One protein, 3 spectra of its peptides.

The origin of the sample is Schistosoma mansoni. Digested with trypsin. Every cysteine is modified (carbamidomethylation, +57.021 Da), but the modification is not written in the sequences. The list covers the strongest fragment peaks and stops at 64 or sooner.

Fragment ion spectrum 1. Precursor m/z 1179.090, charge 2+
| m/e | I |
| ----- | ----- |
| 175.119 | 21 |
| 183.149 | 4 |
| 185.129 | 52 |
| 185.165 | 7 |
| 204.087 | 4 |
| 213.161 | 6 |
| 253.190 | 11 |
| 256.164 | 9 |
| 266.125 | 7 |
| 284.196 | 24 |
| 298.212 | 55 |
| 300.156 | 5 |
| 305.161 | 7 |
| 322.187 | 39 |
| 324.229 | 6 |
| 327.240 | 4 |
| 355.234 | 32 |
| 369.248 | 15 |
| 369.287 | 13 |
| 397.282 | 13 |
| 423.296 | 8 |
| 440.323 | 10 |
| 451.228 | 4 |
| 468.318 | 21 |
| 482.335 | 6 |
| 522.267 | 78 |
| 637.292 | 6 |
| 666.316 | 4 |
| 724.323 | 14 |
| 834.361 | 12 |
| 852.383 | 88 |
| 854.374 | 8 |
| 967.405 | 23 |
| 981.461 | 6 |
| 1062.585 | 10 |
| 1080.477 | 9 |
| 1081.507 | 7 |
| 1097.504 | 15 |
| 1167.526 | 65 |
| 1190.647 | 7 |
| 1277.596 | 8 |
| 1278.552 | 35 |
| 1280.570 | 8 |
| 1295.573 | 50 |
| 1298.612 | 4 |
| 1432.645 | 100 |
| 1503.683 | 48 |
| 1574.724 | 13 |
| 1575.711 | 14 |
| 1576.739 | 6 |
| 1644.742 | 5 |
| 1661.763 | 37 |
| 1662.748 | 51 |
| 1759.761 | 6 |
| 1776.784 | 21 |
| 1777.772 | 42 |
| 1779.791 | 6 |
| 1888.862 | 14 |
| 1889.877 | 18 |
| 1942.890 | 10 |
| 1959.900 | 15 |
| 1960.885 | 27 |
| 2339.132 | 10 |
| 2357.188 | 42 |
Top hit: LALVALDSAAHQSLDQSDAEFR (very strong, 99%)
Fragment assignments: y1+ 175.119, b2+ 185.129, int LV-CO 185.165, int LV 213.161, int HQ 266.125, int ALV 284.196, b3+ 298.212, int ALD 300.156, y2-NH3+ 305.161, y2+ 322.187, int ALVA 355.234, a4+ 369.287, b4+ 397.282, a5+ 440.323, y3+ 451.228, b5+ 468.318, y4+ 522.267, y5+ 637.292, y6+ 724.323, y7-H2O+ 834.361, y7+ 852.383, y8+ 967.405, b11+ 1062.585, y9+ 1080.477, y10+ 1167.526, b12+ 1190.647, y11-H2O+ 1277.596, y11-NH3+ 1278.552, y11+ 1295.573, y12+ 1432.645, y13+ 1503.683, y14+ 1574.724, y15-NH3+ 1644.742, y15+ 1661.763, y16-NH3+ 1759.761, y16+ 1776.784, y17+ 1889.877, y18-H2O+ 1942.890, y18+ 1960.885

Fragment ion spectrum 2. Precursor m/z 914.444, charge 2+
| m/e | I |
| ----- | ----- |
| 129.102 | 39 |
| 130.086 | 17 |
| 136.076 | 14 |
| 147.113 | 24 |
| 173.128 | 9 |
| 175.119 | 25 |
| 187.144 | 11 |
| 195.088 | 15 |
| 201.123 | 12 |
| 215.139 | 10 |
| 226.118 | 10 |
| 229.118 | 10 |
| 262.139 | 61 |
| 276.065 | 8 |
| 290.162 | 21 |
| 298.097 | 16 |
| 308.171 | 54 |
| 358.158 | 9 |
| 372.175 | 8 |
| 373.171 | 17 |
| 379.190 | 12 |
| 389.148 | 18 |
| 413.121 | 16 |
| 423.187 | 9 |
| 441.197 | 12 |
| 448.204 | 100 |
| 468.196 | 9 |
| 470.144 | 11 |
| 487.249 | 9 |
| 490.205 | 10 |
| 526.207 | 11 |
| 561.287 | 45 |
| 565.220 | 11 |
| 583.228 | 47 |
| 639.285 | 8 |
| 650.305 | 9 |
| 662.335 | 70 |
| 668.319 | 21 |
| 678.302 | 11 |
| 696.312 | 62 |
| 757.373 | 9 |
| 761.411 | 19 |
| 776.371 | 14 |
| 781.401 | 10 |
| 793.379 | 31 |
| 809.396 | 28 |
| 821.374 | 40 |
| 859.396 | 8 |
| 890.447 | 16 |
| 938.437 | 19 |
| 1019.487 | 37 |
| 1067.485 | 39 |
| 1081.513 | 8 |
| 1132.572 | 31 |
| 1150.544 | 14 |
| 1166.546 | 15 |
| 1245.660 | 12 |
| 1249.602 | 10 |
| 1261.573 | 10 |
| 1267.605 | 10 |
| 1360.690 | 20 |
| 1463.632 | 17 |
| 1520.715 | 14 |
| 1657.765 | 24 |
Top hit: LGHCDLIEEVTIGEDK (very strong, 99%)
Fragment assignments: y1-H2O+ 129.102, y1-NH3+ 130.086, y1+ 147.113, int VT-CO 173.128, int TI-CO 187.144, int GH 195.088, int VT 201.123, int TI 215.139, int DL 229.118, y2+ 262.139, int CD 276.065, b3-H2O+ 290.162, int HC 298.097, b3+ 308.171, int EEV 358.158, int IEE 372.175, y3-H2O+ 373.171, int CDL 389.148, int HCD 413.121, y4+ 448.204, b4+ 468.196, int GHCD 470.144, int HCDL 526.207, y5+ 561.287, b5-H2O+ 565.220, b5+ 583.228, y6+ 662.335, a6+ 668.319, b6-H2O+ 678.302, b6+ 696.312, y7+ 761.411, a7+ 781.401, b7+ 809.396, y8+ 890.447, b8+ 938.437, y9+ 1019.487, b9+ 1067.485, y10+ 1132.572, b10+ 1166.546, y11+ 1245.660, b11+ 1267.605, y12+ 1360.690, y13+ 1520.715, y14+ 1657.765

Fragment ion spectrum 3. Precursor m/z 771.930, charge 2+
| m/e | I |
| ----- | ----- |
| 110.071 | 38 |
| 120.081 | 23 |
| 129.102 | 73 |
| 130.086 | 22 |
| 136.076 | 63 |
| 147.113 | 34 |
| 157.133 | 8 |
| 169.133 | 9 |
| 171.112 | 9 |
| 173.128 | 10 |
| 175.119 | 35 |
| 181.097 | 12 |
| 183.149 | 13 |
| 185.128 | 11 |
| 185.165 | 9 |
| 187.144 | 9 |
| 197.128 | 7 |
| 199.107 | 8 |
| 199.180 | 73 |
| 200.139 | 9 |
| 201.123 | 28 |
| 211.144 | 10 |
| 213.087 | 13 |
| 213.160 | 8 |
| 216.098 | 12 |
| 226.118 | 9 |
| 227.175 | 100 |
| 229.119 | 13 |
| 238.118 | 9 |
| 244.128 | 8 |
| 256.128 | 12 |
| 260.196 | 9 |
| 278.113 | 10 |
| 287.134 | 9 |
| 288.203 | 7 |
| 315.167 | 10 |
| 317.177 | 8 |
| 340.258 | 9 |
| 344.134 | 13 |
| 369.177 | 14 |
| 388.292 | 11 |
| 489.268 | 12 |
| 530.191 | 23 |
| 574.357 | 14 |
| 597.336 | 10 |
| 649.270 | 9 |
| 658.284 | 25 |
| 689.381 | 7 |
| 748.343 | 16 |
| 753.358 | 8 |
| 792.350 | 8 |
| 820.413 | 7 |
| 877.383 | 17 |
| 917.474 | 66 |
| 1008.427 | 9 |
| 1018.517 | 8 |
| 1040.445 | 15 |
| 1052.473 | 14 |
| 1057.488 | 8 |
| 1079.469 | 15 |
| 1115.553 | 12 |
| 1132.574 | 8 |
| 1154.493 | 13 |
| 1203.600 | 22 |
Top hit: ILIANTPMDADKIK (very strong, 99%)
Fragment assignments: y1-H2O+ 129.102, y1-NH3+ 130.086, y1+ 147.113, a2+ 199.180, b2+ 227.175, y2+ 260.196, int ANT 287.134, int ADK 315.167, b3+ 340.258, y3+ 388.292, int PMDAD 530.191, y5+ 574.357, int PMDADK 658.284, y6+ 689.381, y7+ 820.413, y8+ 917.474, y9+ 1018.517, y10+ 1132.574, y11+ 1203.600

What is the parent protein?
T-complex protein 1 subunit beta (G4VQK1).

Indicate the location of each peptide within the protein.
LALVALDSAAHQSLDQSDAEFR (87-108), ILIANTPMDADKIK (189-202), LGHCDLIEEVTIGEDK (295-310).

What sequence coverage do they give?
The peptides include 52 of the 485 residues of the protein (11%).